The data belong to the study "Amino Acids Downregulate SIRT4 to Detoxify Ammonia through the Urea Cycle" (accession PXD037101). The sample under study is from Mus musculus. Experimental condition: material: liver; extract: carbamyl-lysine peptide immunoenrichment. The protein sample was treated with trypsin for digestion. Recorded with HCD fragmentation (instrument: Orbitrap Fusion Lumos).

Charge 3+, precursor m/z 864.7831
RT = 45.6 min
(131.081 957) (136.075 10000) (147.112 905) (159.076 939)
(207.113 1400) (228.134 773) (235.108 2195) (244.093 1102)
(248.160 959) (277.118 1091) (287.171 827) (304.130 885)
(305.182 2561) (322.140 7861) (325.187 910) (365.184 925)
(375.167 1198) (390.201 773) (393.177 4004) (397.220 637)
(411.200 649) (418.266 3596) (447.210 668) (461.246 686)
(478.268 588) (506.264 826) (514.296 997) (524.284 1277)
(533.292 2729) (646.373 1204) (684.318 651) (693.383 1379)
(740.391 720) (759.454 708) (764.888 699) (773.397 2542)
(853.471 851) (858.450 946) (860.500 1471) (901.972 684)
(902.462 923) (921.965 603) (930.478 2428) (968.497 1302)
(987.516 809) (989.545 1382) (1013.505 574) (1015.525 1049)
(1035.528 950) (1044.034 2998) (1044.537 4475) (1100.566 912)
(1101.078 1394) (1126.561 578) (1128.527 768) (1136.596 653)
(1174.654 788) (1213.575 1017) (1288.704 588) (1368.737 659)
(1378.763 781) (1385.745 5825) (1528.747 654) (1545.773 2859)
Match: SAYALGGLGSGIC[+57.0215]PNK[+57.0215]ETLIDLGTK
Reliability: 0.90
Close rivals: none
Theoretical neutral mass: 2591.3265 Da
Explained intensity: 80%
Backbone bonds with an ion: 21 of 24
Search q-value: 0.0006
From protein: Carbamoyl-phosphate synthase [ammonia], mitochondrial (Cps1, Q8C196)
Precursor neutral mass: 2591.327 Da
What each peak is:
| m/z | ion |
|---|---|
| 131.081 | a2 |
| 136.075 | immonium Y |
| 147.112 | y1 |
| 159.076 | b2 |
| 207.113 | internal-AY-CO |
| 228.134 | internal-LGG |
| 235.108 | internal-AY |
| 248.160 | y2 |
| 287.171 | y3-H2O |
| 304.130 | b3-H2O |
| 305.182 | y3 |
| 322.140 | b3 |
| 375.167 | b4-H2O |
| 393.177 | b4 |
| 397.220 | internal-PNK[+57.0215] |
| 418.266 | y4 |
| 506.264 | b5 |
| 533.292 | y5 |
| 646.373 | y6 |
| 693.383 | y12(2+) |
| 740.391 | internal-PNK[+57.0215]ETL |
| 759.454 | y7 |
| 764.888 | y13-NH3(2+) |
| 773.397 | y13(2+) |
| 858.450 | y15(2+) |
| 860.500 | y8 |
| 901.972 | y16(2+) |
| 921.965 | y17-NH3(2+) |
| 930.478 | y17(2+) |
| 989.545 | y9 |
| 1015.525 | y19(2+) |
| 1035.528 | y20-NH3(2+) |
| 1044.034 | y20(2+) |
| 1044.537 | y20(2+) iso1 |
| 1100.566 | y21(2+) |
| 1174.654 | y10 |
| 1288.704 | y11 |
| 1368.737 | y12-NH3 |
| 1385.745 | y12 |
| 1528.747 | y13-NH3 |
| 1545.773 | y13 |